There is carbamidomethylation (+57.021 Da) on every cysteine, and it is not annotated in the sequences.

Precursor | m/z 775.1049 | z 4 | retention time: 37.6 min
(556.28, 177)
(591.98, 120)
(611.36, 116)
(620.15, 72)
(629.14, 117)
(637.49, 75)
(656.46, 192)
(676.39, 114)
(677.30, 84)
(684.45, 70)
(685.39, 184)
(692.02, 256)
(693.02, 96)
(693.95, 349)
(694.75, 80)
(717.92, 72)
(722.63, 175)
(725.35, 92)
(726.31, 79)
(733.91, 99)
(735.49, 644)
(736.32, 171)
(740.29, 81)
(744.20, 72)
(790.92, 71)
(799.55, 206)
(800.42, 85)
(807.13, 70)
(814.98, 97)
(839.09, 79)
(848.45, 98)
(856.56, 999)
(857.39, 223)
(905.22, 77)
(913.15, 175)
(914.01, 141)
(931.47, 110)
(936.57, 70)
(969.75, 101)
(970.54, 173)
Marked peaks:
* 611.36 = y(6)
* 725.35 = y(7) +N
* 591.98 = y(12)²⁺
* 656.46 = y(13)²⁺ +E
* 692.02 = y(14)²⁺ +A
* 735.49 = y(15)²⁺ +S
* 799.55 = y(16)²⁺ +Q
* 856.56 = y(17)²⁺ +N
* 913.15 = y(18)²⁺ +L
* 931.47 = b(11)
* 693.95 = b(15)²⁺
* 814.98 = b(17)²⁺ +NQ
* 629.14 = b(8)-NH3
Best match: AGGSN(deam)GSNNGNNNNLNQSAEAGSIENPGKPGR (0.35); else AGGSNGSNN(deam)GNNNNLNQSAEAGSIENPGKPGR (0.25); else AGGSNGSNNGNNNN(deam)LNQSAEAGSIENPGKPGR (0.05); else AGGSNGSNNGN(deam)NNNLNQSAEAGSIENPGKPGR (0.05)
The peaks do not settle the modification site.

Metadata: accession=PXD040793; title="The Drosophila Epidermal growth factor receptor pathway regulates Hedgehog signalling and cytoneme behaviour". Biological source: Drosophila melanogaster. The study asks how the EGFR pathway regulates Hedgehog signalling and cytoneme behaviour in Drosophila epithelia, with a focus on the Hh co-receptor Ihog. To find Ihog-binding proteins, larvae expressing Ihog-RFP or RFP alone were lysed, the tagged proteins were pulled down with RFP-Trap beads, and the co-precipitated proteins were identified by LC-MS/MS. Sample details: material: whole larvae; genotype: act-Gal4, Gal80ts > UAS-Ihog-RFP; treatment: RFP-Trap pull-down of Ihog-RFP; time: 18 h transgene expression; extract: RFP-Trap immunoprecipitate. Enzyme: trypsin. Which instrument and fragmentation? LTQ Orbitrap Velos and CID. Fragments were measured at unit resolution, so match them within 0.5 m/z.